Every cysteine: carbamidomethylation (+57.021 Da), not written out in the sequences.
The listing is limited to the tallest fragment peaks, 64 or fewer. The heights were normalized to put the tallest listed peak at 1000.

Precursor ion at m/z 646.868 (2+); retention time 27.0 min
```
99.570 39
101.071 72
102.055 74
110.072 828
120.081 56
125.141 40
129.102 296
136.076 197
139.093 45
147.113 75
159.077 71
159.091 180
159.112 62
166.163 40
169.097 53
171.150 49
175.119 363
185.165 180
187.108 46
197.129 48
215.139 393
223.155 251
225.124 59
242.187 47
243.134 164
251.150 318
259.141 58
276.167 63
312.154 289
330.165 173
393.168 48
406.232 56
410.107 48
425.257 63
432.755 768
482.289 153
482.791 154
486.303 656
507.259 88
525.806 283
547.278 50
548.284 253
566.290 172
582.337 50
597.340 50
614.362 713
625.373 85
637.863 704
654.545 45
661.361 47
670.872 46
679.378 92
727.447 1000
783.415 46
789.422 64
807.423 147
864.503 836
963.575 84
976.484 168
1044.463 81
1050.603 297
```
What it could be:
- ELSVHLQPITR | 99%
Mods: none
Formula: C57H97N17O17
Monoisotopic mass: 1291.7248 Da
Cleavages seen: 8 of 10
Protein match: U5 small nuclear ribonucleoprotein 200 kDa helicase (SNRNP200, O75643)
Location: 1185-1195
Species: Homo sapiens
Order taken from the database: E1-L2, P8-I9
Peak annotations:
* 175.119 = y1 +R
* 276.167 = y2 +T
* 486.303 = y4 +PI
* 614.362 = y5 +Q
* 727.447 = y6 +L
* 864.503 = y7 +H
* 432.755 = y7++
* 963.575 = y8 +V
* 482.289 = y8++
* 1050.603 = y9 +S
* 525.806 = y9++
* 243.134 = b2 +EL
* 330.165 = b3 +S
* 566.290 = b5 +VH
* 679.378 = b6 +L
* 259.141 = y2-NH3
* 597.340 = y5-NH3
* 225.124 = b2-H2O
* 312.154 = b3-H2O
* 548.284 = b5-H2O
* 661.361 = b6-H2O
* 789.422 = b7-H2O
* 102.055 = a1
* 215.139 = a2
* 637.863 = precursor-H2O++
* 159.112 = int(SV-CO)
* 169.097 = int(SV-H2O)
* 187.108 = int(SV)
* 223.155 = int(HL-CO)
* 251.150 = int(HL)
* 101.071 = imm(Q)
* 110.072 = imm(H)
* 482.791 = y8++ isotope

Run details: The sample material stems from Homo sapiens. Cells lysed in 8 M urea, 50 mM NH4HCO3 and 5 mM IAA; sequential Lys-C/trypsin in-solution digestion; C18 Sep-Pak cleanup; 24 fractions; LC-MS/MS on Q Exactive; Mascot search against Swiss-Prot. Conditions of this sample: run type: fraction series; strain: Hep3B; material: cells; health: hepatocellular carcinoma; method: Q Exactive, data-dependent LC-MS/MS; fraction: fraction 7. Peptides were fragmented with HCD.